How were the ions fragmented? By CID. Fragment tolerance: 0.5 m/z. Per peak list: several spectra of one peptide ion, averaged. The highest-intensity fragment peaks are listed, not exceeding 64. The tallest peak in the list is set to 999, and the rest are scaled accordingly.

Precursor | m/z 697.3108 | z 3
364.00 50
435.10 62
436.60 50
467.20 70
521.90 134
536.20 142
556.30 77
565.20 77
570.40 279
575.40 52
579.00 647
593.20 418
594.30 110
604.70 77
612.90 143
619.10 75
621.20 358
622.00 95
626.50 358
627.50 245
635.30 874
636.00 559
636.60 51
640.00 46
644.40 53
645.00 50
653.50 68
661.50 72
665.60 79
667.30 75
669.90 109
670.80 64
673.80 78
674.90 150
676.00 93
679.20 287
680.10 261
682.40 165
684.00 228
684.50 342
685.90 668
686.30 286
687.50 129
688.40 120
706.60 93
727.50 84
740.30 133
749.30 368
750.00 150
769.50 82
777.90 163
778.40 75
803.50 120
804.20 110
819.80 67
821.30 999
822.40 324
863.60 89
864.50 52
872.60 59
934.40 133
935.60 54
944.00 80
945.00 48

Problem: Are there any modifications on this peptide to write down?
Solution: Affirmative: carbamidomethylation on C1 and carbamidomethylation on C17.

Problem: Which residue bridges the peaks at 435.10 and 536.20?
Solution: Gap of 101.10 observed, consistent with residue mass 101.05 for threonine (T).

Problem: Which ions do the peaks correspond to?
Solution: 435.10 (y(4)); 536.20 (y(5) +T); 593.20 (y(6) +G); 821.30 (y(8) +DL); 934.40 (y(9) +I); 621.20 (b(5)); 521.90 (b(9)++); 579.00 (b(10)++ +N); 635.30 (b(11)++ +I); 749.30 (b(13)++ +DL); 777.90 (b(14)++ +G); 944.00 (b(17)++ +TAC[Carbamidomethyl]); 740.30 (b(13)-H2O++); 594.30 (y(6) isotope); 822.40 (y(8) isotope); 935.60 (y(9) isotope)

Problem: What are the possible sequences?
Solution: C[Carbamidomethyl]SVHHYSGNNIDLGTAC[Carbamidomethyl]GK
Est. probability: 99%